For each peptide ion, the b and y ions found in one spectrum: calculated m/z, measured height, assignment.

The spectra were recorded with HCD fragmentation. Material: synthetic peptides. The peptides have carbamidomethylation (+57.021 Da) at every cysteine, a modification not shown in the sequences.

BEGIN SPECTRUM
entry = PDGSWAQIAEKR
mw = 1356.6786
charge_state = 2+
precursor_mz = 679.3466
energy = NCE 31
"ProductMz","Abundance","Annotation"
"175.119","779","y1"
"213.087","310","b2"
"270.108","330","b3"
"303.214","549","y2"
"357.140","360","b4"
"432.257","130","y3"
"501.280","60","y8++"
"503.294","370","y4"
"543.220","120","b5"
"573.307","579","y10++"
"616.378","460","y5"
"630.820","310","y11++"
"742.315","120","b7"
"744.436","669","y6"
"815.473","999","y7"
"855.400","90","b8"
"926.437","70","b9"
"1001.553","500","y8"
"1088.585","150","y9"
"1145.606","350","y10"
"1260.633","250","y11"
END SPECTRUM

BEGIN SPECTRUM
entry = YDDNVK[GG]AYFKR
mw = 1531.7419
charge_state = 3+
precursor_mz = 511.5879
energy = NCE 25
"ProductMz","Abundance","Annotation"
"175.119","30","y1"
"279.098","140","b2"
"303.214","10","y2"
"307.176","10","y4++"
"342.695","20","y5++"
"394.124","30","b3"
"450.282","50","y3"
"463.764","150","y6++"
"508.167","20","b4"
"513.298","90","y7++"
"570.320","130","y8++"
"607.236","40","b5"
"613.346","60","y4"
"627.833","729","y9++"
"684.383","120","y5"
"685.347","999","y10++"
"926.521","40","y6"
END SPECTRUM

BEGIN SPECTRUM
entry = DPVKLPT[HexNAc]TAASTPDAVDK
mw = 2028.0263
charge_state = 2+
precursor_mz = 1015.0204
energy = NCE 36
"ProductMz","Abundance","Annotation"
"147.113","110","y1"
"213.087","460","b2"
"262.140","310","y2"
"312.155","799","b3"
"361.208","130","y3"
"432.245","170","y4"
"440.250","470","b4"
"553.334","999","b5"
"644.325","829","y6"
"745.373","210","y7"
"832.405","280","y8"
"903.442","210","y9"
"974.479","180","y10"
"1075.527","120","y11"
"1476.706","100","y13"
END SPECTRUM

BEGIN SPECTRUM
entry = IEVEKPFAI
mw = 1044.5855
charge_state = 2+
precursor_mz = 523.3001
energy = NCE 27
"ProductMz","Abundance","Annotation"
"132.102","150","y1"
"203.139","80","y2"
"243.134","999","b2"
"342.202","60","b3"
"402.237","50","y7++"
"447.260","390","y4"
"457.753","30","b8++"
"466.758","20","y8++"
"471.245","30","b4"
"575.355","160","y5"
"704.398","260","y6"
"803.466","969","y7"
"843.461","50","b7"
"914.498","180","b8"
"932.509","320","y8"
END SPECTRUM